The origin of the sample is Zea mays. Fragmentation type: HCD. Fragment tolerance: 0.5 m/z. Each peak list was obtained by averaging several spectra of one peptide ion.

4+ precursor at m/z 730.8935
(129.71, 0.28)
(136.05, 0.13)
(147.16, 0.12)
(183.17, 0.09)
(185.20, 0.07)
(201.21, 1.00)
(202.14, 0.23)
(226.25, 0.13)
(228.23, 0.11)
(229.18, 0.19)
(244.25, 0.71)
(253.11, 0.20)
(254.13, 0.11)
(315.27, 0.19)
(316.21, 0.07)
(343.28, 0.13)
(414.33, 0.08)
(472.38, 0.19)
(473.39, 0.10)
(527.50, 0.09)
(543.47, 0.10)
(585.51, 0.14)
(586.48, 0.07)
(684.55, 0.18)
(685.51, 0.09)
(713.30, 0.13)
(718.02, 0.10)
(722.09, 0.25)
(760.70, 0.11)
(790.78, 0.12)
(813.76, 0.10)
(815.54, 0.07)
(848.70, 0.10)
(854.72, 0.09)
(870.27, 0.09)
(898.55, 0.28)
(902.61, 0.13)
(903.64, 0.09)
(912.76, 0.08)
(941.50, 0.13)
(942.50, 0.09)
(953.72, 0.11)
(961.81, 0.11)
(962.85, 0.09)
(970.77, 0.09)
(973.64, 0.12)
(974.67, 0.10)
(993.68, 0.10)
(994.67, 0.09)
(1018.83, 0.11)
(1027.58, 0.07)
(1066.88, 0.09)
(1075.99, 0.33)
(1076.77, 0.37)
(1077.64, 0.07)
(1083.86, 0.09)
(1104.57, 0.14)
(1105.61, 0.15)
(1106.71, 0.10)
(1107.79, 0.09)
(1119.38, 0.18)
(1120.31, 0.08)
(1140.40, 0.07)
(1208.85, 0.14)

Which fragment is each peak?
147.16 [y1], 201.21 [a2], 226.25 [y2-H2O], 229.18 [b2], 244.25 [y2], 343.28 [y3], 527.50 [y5], 543.47 [b5], 760.70 [y20+++], 790.78 [y14++], 854.72 [y8], 953.72 [y9], 1027.58 [y18++], 1066.88 [y10], 1075.99 [y19++], 1140.40 [y20++]

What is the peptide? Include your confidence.
DLSNLVKPEDMVC[Carbamidomethyl]SEHLVTLLAIVPK
Certainty: high

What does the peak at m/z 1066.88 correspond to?
What appears at m/z 1066.88 is y10, namely the last 10 residues (LVTLLAIVPK), charge 1+.

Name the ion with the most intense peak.
m/z 201.21: a2, the first 2 residues (DL), charge 1+, minus CO.

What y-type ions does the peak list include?
y1, y2, y3, y5, y8, y9, y10, y14, y18, y19 and y20.